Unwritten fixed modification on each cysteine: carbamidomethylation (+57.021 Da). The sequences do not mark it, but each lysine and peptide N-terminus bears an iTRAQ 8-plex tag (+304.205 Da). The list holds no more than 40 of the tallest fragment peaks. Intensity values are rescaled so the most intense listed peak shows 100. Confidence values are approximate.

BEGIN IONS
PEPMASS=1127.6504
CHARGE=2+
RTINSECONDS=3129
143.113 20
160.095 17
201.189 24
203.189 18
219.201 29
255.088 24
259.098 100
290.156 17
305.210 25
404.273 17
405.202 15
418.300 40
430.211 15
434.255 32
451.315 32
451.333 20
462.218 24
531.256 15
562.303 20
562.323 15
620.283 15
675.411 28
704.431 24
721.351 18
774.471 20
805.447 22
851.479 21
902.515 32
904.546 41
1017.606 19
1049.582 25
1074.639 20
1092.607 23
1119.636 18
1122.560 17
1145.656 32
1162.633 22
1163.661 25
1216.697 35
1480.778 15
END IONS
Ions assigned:
y1: 451.315
y5: 851.479
y7: 1092.607
b1: 434.255
b2: 562.323
b4: 774.471
b5: 902.515
b6: 1049.582
y7-H2O: 1074.639
b7-NH3: 1145.656
intact tag: 305.210
Assignment: EQIVQFILQNTGQK (very high)
Mods: only the fixed ones; Molecular formula: C87[13C]14H168N26[15N]2O29; Theoretical neutral mass: 2253.2942 Da; Error: -3.5 ppm; Intensity explained: 28%; Backbone bonds with an ion: 8 of 13; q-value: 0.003; Protein match: Phospholipase A-2-activating protein (Ahy_B03g068150, A0A445A8S8); Residues: 522-535; Protein's organism: Arachis hypogaea; Precursor neutral mass: 2253.286 Da; Order not fixed by the main ion series: I3-V4, L8-Q9, N10-Q13

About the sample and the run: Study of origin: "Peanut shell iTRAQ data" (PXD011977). This sample is of Arachis hypogaea origin. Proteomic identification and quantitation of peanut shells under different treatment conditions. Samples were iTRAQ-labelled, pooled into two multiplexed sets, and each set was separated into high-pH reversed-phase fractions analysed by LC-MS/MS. Conditions of this sample: run type: fraction series; material: shell; extract: high-pH reversed-phase peptide fraction; itraq channels: mixed treatment conditions. The proteins had been digested by trypsin. Spectra were acquired on TripleTOF 5600.